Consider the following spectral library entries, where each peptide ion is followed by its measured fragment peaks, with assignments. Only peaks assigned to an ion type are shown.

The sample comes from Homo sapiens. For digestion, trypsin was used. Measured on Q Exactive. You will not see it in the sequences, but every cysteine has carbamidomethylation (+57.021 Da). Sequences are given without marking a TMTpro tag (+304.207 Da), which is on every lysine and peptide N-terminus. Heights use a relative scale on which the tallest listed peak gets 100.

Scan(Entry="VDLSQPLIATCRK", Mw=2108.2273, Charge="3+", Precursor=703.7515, peakList=[(305.214,35,"cleaved tag"),(376.288,19,"a1"),(404.283,92,"b1"),(451.320,41,"y1"),(519.311,37,"b2"),(632.394,18,"b3"),(847.484,67,"b5"),(939.539,53,"y5"),(1262.757,100,"y8")])
Match probability: 99%

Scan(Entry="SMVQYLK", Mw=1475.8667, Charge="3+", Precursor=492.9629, peakList=[(392.245,30,"b1"),(451.321,100,"y1"),(523.286,74,"b2"),(564.403,45,"y2"),(622.354,55,"b3"),(727.469,28,"y3"),(750.412,75,"b4")])
Match probability: 99%

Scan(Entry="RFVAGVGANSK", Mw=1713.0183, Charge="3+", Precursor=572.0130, peakList=[(451.318,100,"y1"),(538.355,93,"y2"),(652.394,69,"y3"),(780.451,54,"y5"),(818.486,68,"b5-NH3"),(934.577,77,"b6"),(991.600,90,"b7")])
Match probability: 99%